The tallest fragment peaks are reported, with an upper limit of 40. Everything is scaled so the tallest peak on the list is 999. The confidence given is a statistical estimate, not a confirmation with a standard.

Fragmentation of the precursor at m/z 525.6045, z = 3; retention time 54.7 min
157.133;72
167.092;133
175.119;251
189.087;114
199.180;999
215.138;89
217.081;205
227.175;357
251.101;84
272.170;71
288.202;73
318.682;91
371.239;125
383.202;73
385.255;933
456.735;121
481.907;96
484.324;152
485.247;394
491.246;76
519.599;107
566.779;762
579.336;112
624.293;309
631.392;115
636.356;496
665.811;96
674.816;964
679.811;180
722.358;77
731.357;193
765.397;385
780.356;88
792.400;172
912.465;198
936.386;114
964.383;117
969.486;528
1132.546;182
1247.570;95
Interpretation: ILTDYGFEGH[Carbamidomethyl]PLR
Estimated probability: 90%
Mods: carbamidomethylation on H10
Chemical formula: C72H107N19O21
Calculated mass: 1573.7889 Da
Mass error: +1.8 ppm
Intensity explained: 84%
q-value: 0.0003
Taxon: Arabidopsis thaliana
Measured neutral mass: 1573.792 Da
Order not shown by the fragments: none
Marked peaks:
175.119,y1
189.087,int. TD-CO
199.180,a2
215.138,int. LT
217.081,int. TD
227.175,b2
288.202,y2
318.682,y5 2+
383.202,y6 2+
385.255,y3
456.735,y7 2+
485.247,y8 2+
519.599,parent-H2O 3+
566.779,y9 2+
579.336,y4
624.293,y10 2+
636.356,y5
665.811,y11-H2O 2+
674.816,y11 2+
722.358,y12-H2O 2+
731.357,y12 2+
765.397,y6
912.465,y7
969.486,y8
1132.546,y9
1247.570,y10

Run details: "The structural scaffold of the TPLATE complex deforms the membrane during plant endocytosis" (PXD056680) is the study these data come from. The biological source of the sample is Arabidopsis thaliana. The study determines the structure and flexibility of the plant TPLATE endocytic complex by integrative structural approaches including crosslinking mass spectrometry. The sample was digested using trypsin.